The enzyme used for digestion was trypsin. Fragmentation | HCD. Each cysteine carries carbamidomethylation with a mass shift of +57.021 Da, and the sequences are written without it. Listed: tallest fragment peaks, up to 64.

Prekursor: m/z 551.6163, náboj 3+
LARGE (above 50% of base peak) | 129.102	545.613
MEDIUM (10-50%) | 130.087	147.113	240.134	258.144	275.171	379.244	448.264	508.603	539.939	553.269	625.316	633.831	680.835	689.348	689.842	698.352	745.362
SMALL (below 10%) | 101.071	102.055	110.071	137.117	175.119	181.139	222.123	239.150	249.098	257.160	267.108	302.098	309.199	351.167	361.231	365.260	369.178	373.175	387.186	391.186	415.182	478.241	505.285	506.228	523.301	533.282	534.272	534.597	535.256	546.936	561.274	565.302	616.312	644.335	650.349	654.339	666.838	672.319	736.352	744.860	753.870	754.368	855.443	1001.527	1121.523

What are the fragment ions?
y1 +K: 147.113
y2 +Q: 275.171
y8: 1001.527
y9++ +Q: 565.302
y10++ +H: 633.831
y11++ +E: 698.352
y12+++ +K: 508.603
b2 +EK: 258.144
b3 +E: 387.186
b10++: 625.316
b11++ +E: 689.842
b12++ +Q: 753.870
y1-H2O: 129.102
y1-NH3: 130.087
y2-H2O: 257.160
y11-H2O++: 689.348
b2-H2O: 240.134
b3-H2O: 369.178
b4-H2O: 506.228
b10-H2O++: 616.312
b11-H2O++: 680.835
b12-H2O++: 744.860
b12-NH3++: 745.362
a1: 102.055
parent-H2O+++: 545.613
int EH-H2O: 249.098
int EH: 267.108
Q immonium: 101.071
H immonium: 110.071
b12++ isotope: 754.368

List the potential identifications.
EKEHQVVRNEEQK
Conf.: firm, 99%